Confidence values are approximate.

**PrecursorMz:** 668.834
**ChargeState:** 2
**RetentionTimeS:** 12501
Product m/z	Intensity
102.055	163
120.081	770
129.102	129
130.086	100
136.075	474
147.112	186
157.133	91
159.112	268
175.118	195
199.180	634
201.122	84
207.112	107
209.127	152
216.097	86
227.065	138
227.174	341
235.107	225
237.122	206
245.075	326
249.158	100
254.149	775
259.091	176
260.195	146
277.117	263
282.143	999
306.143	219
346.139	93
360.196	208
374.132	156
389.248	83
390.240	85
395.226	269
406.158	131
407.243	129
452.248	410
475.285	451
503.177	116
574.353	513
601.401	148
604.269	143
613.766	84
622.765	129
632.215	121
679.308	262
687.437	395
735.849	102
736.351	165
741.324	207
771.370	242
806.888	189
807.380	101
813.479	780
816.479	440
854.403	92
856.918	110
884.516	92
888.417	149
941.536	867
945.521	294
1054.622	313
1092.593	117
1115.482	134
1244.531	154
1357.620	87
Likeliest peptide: EDFEEIVSQLK (prob. 99%)
Calculated mass: 1335.6558 Da | Explained intensity: 29% | Backbone bonds with an ion: 8 of 10 | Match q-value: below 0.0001 | Residues the ladder does not order: E1-D2, S8-Q9
Peak assignments:
  102.055 a1
  120.081 imm(F)
  129.102 y1-H2O
  130.086 y1-NH3
  147.112 y1
  227.065 b2-H2O
  245.075 b2
  260.195 y2
  374.132 b3-H2O
  406.158 internal-FEE
  475.285 y4
  503.177 b4-H2O
  574.353 y5
  632.215 b5-H2O
  687.437 y6
  816.479 y7
  945.521 y8
  1092.593 y9

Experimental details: Cleaved with trypsin. The peptide ions were fragmented by HCD; the mass spectrometer was Q Exactive.